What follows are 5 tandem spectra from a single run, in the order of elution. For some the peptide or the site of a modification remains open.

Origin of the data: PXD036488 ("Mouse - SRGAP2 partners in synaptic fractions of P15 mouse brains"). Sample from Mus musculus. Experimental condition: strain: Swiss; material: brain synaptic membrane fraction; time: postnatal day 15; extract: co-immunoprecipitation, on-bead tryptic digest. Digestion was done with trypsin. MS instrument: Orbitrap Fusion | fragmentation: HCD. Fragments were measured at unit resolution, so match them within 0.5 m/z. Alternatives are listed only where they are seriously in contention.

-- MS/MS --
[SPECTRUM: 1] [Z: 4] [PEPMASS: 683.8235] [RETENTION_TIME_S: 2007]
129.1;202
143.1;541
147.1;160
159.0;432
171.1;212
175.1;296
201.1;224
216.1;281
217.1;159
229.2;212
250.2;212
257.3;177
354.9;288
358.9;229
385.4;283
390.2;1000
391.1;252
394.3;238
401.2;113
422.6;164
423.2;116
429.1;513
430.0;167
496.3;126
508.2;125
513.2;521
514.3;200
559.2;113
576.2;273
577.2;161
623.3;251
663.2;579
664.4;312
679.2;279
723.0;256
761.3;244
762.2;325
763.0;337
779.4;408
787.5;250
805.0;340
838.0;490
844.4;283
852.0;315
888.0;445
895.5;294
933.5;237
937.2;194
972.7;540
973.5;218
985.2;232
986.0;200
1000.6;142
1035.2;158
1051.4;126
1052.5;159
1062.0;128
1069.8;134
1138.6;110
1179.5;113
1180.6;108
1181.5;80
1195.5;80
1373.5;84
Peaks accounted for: none made
Candidates, best first: none found

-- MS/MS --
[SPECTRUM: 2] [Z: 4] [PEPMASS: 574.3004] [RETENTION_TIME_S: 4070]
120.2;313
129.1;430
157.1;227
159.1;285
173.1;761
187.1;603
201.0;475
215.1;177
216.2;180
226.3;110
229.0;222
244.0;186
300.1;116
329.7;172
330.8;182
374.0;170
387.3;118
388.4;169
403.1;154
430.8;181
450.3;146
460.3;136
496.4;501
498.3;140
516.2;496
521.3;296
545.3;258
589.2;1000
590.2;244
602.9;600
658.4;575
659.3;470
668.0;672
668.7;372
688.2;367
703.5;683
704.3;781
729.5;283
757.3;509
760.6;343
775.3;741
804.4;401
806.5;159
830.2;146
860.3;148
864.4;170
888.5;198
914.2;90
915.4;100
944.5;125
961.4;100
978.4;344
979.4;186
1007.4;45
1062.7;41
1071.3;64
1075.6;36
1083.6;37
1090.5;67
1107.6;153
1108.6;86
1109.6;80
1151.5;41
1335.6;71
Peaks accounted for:
| m/z | ion |
|---|---|
| 120.2 | imm(F) |
| 129.1 | y1-H2O |
| 157.1 | b3++ |
| 388.4 | b7++ |
| 450.3 | y3 |
| 460.3 | b4 |
| 521.3 | y4 |
| 589.2 | b5 |
| 590.2 | b5 isotope |
| 658.4 | b12++ |
| 668.0 | y11++ |
| 688.2 | b6 |
| 704.3 | y12++ |
| 757.3 | b7-H2O |
| 760.6 | y13++ |
| 775.3 | b7 |
| 864.4 | y7 |
| 888.5 | b8 |
| 961.4 | y8-H2O |
| 1090.5 | y9-NH3 |
| 1107.6 | y9 |
| 1108.6 | y9 isotope |
| 1335.6 | y11 |
Candidates, best first:
- GRVFEVSLADLQN[Deamidated]DEVAFRK [0.65]
- GRVFEVSLADLQ[Deamidated]NDEVAFRK [0.35]

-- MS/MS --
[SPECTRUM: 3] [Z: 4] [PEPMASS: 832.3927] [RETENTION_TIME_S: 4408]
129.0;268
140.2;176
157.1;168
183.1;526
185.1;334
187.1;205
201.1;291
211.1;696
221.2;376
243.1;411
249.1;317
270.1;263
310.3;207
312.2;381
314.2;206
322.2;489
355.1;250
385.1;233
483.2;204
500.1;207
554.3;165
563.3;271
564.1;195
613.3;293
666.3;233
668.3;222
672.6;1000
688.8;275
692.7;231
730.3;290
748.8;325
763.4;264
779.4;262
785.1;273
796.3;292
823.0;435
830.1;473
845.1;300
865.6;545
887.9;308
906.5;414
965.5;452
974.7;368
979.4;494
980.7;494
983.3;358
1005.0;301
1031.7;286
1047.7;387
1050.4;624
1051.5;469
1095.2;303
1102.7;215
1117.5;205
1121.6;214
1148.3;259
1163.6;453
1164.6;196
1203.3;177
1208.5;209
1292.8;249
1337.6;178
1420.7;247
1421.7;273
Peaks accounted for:
| m/z | ion |
|---|---|
| 157.1 | a2 or y1-H2O |
| 185.1 | b2 |
| 270.1 | b6++ |
| 312.2 | y4++ |
| 314.2 | b3 |
| 322.2 | y2 |
| 385.1 | b4 |
| 672.6 | y11++ |
| 830.1 | y14++ |
| 865.6 | y15++ |
| 965.5 | y17++ |
| 1047.7 | y28+++ |
| 1117.5 | y9 |
Candidates, best first:
- SPEAPGRLEEEAEEAAAEDPEIGPRAWDFR selected as M+2 [0.99]
Modified residues: none | Theoretical neutral mass: 3323.5331 Da | Bonds covered: 11 of 29 | Species: Mus musculus

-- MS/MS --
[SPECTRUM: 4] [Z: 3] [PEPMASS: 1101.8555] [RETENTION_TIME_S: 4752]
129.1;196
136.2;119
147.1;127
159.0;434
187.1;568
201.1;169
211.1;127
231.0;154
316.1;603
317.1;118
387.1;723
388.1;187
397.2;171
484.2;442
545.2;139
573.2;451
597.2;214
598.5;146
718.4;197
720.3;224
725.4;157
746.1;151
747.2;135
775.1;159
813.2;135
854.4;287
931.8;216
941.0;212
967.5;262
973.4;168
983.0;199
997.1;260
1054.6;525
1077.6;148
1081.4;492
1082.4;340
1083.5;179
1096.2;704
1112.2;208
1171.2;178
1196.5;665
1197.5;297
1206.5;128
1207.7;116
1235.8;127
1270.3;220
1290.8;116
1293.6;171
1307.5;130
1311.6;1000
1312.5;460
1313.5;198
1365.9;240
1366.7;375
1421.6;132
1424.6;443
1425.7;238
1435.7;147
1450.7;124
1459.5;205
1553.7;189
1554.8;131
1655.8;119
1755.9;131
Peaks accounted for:
| m/z | ion |
|---|---|
| 129.1 | y1-H2O |
| 136.2 | imm(Y) |
| 147.1 | y1 |
| 159.0 | imm(W) |
| 187.1 | b2 |
| 316.1 | b3 |
| 387.1 | b4 |
| 388.1 | b4 isotope |
| 397.2 | y3 |
| 484.2 | y4 |
| 545.2 | a5 |
| 573.2 | b5 |
| 597.2 | y5 |
| 718.4 | b12++ |
| 720.3 | b6 |
| 725.4 | y6 |
| 854.4 | y7 |
| 967.5 | y8 |
| 973.4 | y24+++ |
| 997.1 | b17++ or y25+++ |
| 1054.6 | b18++ |
| 1081.4 | y9 |
| 1082.4 | y9 isotope |
| 1096.2 | precursor-H2O+++ |
| 1112.2 | b19++ |
| 1171.2 | y20++ |
| 1196.5 | y10 |
| 1197.5 | y10 isotope |
| 1235.8 | y21++ |
| 1293.6 | y11-H2O |
| 1311.6 | y11 |
| 1312.5 | y11 isotope |
| 1424.6 | y12 |
| 1425.7 | y12 isotope |
| 1435.7 | b12 |
| 1459.5 | y24++ |
| 1553.7 | y13 |
| 1554.8 | y13 isotope |
| 1755.9 | y15 |
Candidates, best first:
- DAEAWFNEKSKELTTEIDN[Deamidated]NIEQISSYK [0.55]
- DAEAWFNEKSKELTTEIDNN[Deamidated]IEQISSYK [0.40]
Species: Homo sapiens

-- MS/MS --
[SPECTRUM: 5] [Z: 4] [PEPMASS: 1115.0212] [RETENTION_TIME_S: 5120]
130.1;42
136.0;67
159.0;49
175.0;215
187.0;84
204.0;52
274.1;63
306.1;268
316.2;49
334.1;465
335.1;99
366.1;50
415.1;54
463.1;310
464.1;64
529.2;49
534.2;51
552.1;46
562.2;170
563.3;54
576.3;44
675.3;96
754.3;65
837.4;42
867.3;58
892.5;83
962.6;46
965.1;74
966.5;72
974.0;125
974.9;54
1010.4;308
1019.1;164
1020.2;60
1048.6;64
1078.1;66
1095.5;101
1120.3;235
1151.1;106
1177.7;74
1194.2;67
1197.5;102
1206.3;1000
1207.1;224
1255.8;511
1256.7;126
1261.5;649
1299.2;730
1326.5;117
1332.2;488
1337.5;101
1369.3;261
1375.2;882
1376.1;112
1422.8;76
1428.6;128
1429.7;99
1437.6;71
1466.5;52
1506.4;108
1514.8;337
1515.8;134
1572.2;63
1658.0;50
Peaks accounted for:
| m/z | ion |
|---|---|
| 130.1 | y1-NH3 |
| 136.0 | imm(Y) |
| 159.0 | imm(W) |
| 306.1 | a2 |
| 316.2 | b2-H2O |
| 334.1 | b2 |
| 463.1 | b3 |
| 464.1 | b3 isotope |
| 529.2 | y5 |
| 534.2 | a4 |
| 562.2 | b4 |
| 563.3 | b4 isotope |
| 675.3 | b5 |
| 754.3 | y7-H2O |
| 837.4 | y22+++ |
| 892.5 | b16++ |
| 962.6 | y16++ |
| 974.0 | b17++ |
| 1010.4 | y27+++ |
| 1019.1 | y17++ |
| 1048.6 | y28+++ |
| 1120.3 | y19++ or b30+++ |
| 1151.1 | y31+++ |
| 1177.7 | y20++ |
| 1197.5 | y10 |
| 1206.3 | y21++ |
| 1255.8 | y22++ |
| 1261.5 | y34+++ |
| 1299.2 | y35+++ |
| 1332.2 | y36+++ |
| 1337.5 | y23++ |
| 1369.3 | y37-H2O+++ or y37-NH3+++ |
| 1375.2 | y37+++ |
| 1422.8 | y25++ |
| 1428.6 | b12 |
| 1429.7 | b12 isotope |
| 1466.5 | y26++ |
| 1514.8 | y27++ |
| 1572.2 | y28++ |
Candidates, best first:
- FWEVISDEHGIDPSGNYVGDSDLQLERISVYYNEASSHK selected as M+1 [0.90]
Modified residues: none | Theoretical neutral mass: 4455.0568 Da | Bonds covered: 17 of 38 | Species: Mus musculus